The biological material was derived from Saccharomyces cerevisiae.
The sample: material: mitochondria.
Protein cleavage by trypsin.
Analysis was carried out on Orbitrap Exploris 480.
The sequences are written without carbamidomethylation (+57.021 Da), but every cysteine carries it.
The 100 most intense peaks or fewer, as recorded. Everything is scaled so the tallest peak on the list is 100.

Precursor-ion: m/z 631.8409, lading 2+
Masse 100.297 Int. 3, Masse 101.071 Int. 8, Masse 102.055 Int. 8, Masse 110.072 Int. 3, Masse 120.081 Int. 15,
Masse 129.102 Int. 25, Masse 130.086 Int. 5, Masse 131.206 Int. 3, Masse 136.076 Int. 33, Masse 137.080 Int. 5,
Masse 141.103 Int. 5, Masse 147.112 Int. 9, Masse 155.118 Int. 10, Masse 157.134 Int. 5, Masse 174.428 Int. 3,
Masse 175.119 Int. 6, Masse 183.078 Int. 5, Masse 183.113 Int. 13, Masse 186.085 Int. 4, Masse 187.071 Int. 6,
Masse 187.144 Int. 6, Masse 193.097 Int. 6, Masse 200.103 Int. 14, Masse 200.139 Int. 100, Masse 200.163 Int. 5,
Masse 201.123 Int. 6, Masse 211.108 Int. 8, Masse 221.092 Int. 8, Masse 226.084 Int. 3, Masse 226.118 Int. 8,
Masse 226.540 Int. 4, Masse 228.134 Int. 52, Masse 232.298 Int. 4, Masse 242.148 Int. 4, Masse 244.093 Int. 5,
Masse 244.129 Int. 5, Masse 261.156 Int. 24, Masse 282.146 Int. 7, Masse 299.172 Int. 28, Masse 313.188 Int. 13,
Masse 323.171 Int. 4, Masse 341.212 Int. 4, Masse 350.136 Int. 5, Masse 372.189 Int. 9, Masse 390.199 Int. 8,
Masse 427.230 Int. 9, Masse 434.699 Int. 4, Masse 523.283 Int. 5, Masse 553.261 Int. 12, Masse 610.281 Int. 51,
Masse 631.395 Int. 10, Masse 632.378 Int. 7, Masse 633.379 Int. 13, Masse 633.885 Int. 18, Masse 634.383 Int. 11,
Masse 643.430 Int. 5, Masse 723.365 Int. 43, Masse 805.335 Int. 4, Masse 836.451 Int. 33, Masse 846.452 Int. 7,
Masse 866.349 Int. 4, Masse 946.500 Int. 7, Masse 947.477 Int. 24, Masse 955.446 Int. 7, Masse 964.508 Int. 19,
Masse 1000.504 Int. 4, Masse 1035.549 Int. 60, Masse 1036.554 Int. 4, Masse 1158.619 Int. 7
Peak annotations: 101.07 [imm(Q)] | 102.06 [imm(E)] | 129.10 [y1-H2O] | 130.09 [y1-NH3] | 136.08 [imm(Y)] | 137.08 [imm(Y) iso1] | 147.11 [y1] | 193.10 [GY-CO internal] | 200.10 [AQ internal] | 200.14 [a2] | 211.11 [b2-NH3] | 221.09 [GY internal] | 226.08 [EN-H2O internal] | 228.13 [b2] | 242.15 [QL internal] | 244.09 [EN internal] | 244.13 [y2-NH3] | 261.16 [y2] | 282.15 [b3-NH3] | 299.17 [b3] | 313.19 [LAQ internal] | 350.14 [GYE internal] | 372.19 [y3-H2O] | 390.20 [y3] | 427.23 [b4] | 523.28 [b5-NH3] | 553.26 [y4] | 610.28 [y5] | 723.37 [y6] | 836.45 [y7] | 946.50 [y8-H2O] | 947.48 [y8-NH3] | 964.51 [y8] | 1035.55 [y9] | 1036.55 [y9 iso1]
Proposed sequence: NLAQLLGYENK - near certain, 99%
Molecular formula: C56H91N15O18 | Theoretical neutral mass: 1261.6667 Da | Intensity explained: 75% | Backbone bonds with an ion: 9 of 10 | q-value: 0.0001 | Protein's organism: Saccharomyces cerevisiae | Observed mass: 1261.667 Da | Residues whose order the peaks leave open: N1-L2